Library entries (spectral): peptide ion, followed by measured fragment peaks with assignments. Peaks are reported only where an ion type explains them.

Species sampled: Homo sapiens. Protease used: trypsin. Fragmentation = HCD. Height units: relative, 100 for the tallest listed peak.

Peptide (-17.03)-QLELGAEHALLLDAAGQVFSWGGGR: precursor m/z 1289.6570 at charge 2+
BEGIN PEAKS
110.0715;11 = immonium H,
175.1191;6 = y(1),
209.1036;8 = internal HA,
267.1087;4 = internal EH,
289.1610;7 = y(3),
322.1867;5 = internal HAL,
338.1454;7 = internal AEH,
346.1830;33 = y(4),
354.1659;12 = b(3),
371.1918;5 = internal ELGA,
435.2711;4 = internal HALL,
439.2567;5 = a(4),
467.2498;12 = b(4),
506.2629;4 = b(5)-H2O,
524.2717;39 = b(5),
532.2627;21 = y(5),
595.3091;19 = b(6),
619.2947;35 = y(6),
724.3478;7 = b(7),
766.3620;41 = y(7),
833.4161;22 = a(8),
861.4081;84 = b(8),
865.4290;24 = y(8),
904.4522;12 = a(9),
927.9828;21 = y(18)^2+,
932.4465;89 = b(9),
992.5098;6 = y(19)^2+,
993.4909;11 = y(9),
1017.5401;7 = a(10),
1045.5299;86 = b(10),
1050.5104;54 = y(10),
1056.5322;7 = y(21)^2+,
1113.0714;10 = y(22)^2+,
1121.5476;36 = y(11),
1130.6210;5 = a(11),
1158.6138;67 = b(11),
1192.5852;100 = y(12),
1271.6984;38 = b(12),
1280.6595;26 = prec-H2O^2+,
1307.6117;79 = y(13),
1386.7244;57 = b(13),
1420.6946;76 = y(14),
1457.7595;18 = b(14),
1528.7997;19 = b(15),
1533.7789;68 = y(15),
1646.8627;53 = y(16),
1713.8665;9 = b(17),
1717.9026;44 = y(17),
1812.9376;9 = b(18),
1854.9607;16 = y(18),
1960.0319;8 = b(19)
END PEAKS
Match confidence: confident